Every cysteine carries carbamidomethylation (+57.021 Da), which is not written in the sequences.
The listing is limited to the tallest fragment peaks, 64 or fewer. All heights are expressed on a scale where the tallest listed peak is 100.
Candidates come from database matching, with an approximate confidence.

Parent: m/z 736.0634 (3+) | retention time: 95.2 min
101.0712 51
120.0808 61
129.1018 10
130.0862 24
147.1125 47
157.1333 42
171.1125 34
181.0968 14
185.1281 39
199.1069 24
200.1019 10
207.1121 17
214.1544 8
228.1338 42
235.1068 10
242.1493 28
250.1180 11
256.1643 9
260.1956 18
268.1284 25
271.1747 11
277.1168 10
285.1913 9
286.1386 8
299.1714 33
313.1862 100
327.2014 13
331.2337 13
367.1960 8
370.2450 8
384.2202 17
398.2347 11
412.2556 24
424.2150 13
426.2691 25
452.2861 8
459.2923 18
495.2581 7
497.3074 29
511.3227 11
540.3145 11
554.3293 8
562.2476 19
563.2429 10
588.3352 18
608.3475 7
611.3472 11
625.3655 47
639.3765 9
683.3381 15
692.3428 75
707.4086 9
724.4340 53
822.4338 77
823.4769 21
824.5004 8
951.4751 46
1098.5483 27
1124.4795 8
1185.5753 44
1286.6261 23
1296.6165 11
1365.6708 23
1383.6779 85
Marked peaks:
y1 147.1125
y2 260.1956
y3 331.2337
y4 459.2923
y5 588.3352
y7 822.4338
y8 951.4751
y9 1098.5483
y10 1185.5753
y11 1286.6261
y12 1383.6779
y12++ 692.3428
b2 185.1281
b3 313.1862
b4 426.2691
b5 497.3074
b6 554.3293
b7 625.3655
b8 724.4340
y1-H2O 129.1018
y1-NH3 130.0862
y12-H2O 1365.6708
y12-H2O++ 683.3381
b8-NH3 707.4086
a2 157.1333
a3 285.1913
internal AV 171.1125
internal PT-H2O 181.0968
internal PT 199.1069
internal QA 200.1019
internal SF-CO 207.1121
internal LQ-CO 214.1544
internal GAV 228.1338
internal SF 235.1068
internal LQ 242.1493
internal PTS-H2O 268.1284
internal FE 277.1168
internal PTS 286.1386
internal AGAV 299.1714
internal GAVV 327.2014
internal PTSFE 562.2476
Imm-Q 101.0712
Imm-F 120.0808
Plausible peptides:
#1 ALQLAGAVVPTSFESFEQAIK (very high)
Chemical formula: C101H160N24O31
Bond coverage: 18 of 20
Measured neutral mass: 2205.168 Da
Order not shown by the fragments: A1-L2, S15-F16

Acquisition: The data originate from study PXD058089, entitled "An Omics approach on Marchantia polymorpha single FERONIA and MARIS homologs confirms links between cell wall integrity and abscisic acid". The biological material was derived from Marchantia polymorpha. The proteins underwent trypsin digestion. The peptide ions were fragmented by HCD; the mass spectrometer was Q Exactive Plus.